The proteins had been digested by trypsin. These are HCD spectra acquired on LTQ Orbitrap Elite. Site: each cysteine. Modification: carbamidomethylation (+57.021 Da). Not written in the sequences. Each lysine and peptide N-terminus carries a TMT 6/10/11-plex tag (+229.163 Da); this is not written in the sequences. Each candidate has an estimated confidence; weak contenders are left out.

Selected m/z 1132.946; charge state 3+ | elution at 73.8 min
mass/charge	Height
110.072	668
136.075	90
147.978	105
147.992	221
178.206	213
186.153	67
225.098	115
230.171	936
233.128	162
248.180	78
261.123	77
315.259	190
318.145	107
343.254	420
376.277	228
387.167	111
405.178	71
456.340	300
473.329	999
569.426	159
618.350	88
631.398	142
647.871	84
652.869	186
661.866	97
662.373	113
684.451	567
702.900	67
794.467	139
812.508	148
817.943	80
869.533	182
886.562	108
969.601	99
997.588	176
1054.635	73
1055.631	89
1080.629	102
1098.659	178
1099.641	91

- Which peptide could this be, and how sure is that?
  ILLDQGQTHSVETPYGSVTFTVYGTPK [very strong]

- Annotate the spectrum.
  immonium H 110.072
immonium Y 136.075
int(HS) 225.098
tag ion 230.171
int(PY-CO) 233.128
int(PY) 261.123
a1 315.259
int(PYG) 318.145
b1 343.254
y1 376.277
int(PYGS) 405.178
b2 456.340
y2 473.329
b3 569.426
b9++ 618.350
y4 631.398
b10-H2O++ 652.869
b10++ 661.866
y10-H2O++ 662.373
b4 684.451
b11-NH3++ 702.900
y5 794.467
b5 812.508
b13-NH3++ 817.943
b6 869.533
b7 997.588
b8-H2O 1080.629

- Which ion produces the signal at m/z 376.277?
  Identity of m/z 376.277: y1 - the last residue (K), charge 1+.